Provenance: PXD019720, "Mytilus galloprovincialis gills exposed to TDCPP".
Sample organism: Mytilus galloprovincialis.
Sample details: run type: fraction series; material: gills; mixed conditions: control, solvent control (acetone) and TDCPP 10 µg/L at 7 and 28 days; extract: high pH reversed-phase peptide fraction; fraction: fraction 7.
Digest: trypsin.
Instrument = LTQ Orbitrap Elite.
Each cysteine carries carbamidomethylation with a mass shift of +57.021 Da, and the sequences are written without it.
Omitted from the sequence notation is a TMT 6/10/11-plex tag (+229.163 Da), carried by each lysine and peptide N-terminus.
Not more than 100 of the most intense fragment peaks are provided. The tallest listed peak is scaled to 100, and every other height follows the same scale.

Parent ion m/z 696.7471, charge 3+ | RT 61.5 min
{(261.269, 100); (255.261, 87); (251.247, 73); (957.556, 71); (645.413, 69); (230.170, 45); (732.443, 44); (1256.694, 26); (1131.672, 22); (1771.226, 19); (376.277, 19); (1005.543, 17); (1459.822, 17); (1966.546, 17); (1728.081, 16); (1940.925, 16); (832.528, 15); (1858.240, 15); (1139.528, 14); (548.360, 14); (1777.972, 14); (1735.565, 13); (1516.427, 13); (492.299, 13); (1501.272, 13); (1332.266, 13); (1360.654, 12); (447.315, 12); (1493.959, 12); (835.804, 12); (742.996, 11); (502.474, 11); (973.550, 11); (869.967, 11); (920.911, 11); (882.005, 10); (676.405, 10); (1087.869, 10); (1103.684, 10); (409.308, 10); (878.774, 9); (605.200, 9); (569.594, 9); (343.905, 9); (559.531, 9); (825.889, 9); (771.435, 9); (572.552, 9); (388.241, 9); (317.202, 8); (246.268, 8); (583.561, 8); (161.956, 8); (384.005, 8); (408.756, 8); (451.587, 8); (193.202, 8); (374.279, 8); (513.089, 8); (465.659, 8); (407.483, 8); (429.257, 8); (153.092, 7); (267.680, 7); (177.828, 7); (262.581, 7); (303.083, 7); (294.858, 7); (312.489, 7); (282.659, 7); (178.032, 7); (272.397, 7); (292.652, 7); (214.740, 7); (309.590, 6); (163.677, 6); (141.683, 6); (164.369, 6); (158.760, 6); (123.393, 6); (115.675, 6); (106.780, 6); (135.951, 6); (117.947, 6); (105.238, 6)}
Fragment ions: {"cleaved tag": 230.170, "b1": 317.202, "y1": 376.277, "b2": 388.241, "y2": 447.315, "y3": 548.360, "y4": 645.413, "y5": 732.443, "b4": 832.528, "y7": 957.556, "a7": 1103.684, "b7": 1131.672, "y10": 1256.694}
Proposed peptides:
1) SASKPTTPQSPTAK (0.99)
Modifications: only the fixed ones
Elemental formula: C83[13C]12H161N20[15N]3O28
Monoisotopic mass: 2087.2195 Da
Mass error: -0.0 ppm
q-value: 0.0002
Measured neutral mass: 2087.219 Da
Residues whose order the peaks leave open: S3-K4, P5-T7, P8-Q9